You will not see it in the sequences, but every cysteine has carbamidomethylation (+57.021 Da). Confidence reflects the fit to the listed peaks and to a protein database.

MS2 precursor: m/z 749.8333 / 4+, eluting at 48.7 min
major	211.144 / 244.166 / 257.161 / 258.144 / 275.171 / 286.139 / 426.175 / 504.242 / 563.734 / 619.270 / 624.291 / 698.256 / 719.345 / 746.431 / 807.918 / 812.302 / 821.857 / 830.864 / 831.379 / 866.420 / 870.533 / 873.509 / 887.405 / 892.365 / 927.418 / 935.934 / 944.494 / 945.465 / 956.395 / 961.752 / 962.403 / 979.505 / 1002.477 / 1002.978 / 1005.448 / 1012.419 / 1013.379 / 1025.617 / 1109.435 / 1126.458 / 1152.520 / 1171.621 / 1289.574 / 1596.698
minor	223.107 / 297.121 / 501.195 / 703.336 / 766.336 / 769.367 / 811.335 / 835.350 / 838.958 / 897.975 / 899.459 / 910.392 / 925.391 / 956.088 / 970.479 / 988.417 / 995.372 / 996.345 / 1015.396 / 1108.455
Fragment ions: y2 (275.171), y4 (504.242), y5 (619.270), y7 (835.350), y8 (892.365), y9 (1005.448), y10 (1152.520), y11 (1289.574), y13^2+ (766.336), y14^2+ (830.864), y15^2+ (887.405), y16^2+ (935.934), y16^3+ (624.291), y25^3+ (961.752), b3 (286.139), b7 (811.335), b8 (925.391), b9 (1012.419), b10 (1126.458), b10^2+ (563.734), y2-H2O (257.161), y9-NH3 (988.417), y14-H2O^2+ (821.857), y16-NH3^2+ (927.418), b10-H2O (1108.455), b10-NH3 (1109.435), a3 (258.144), internal PL (211.144), internal PLENQH (719.345)
Call: IGDVCHENSNPLENQHFIGSEDNDQK [high]
Mods: only the fixed ones | Calculated monoisotopic mass: 2995.3002 Da | Mass error: +1.3 ppm | Cleavages seen: 17 of 25 | Taxon: Homo sapiens | Precursor neutral mass: 2995.304 Da | Stretches of unproven order: G2-D3, V4-E7, N14-Q15, S20-E21, N23-D24, Q25-K26

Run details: Material from Homo sapiens was analysed. The sample: strain: U2OS; treatment: untreated; time: 0 h; extract: His10-SUMO-2 conjugate purification (denaturing). The enzyme used for digestion was trypsin. Tandem mass spectra were obtained by HCD.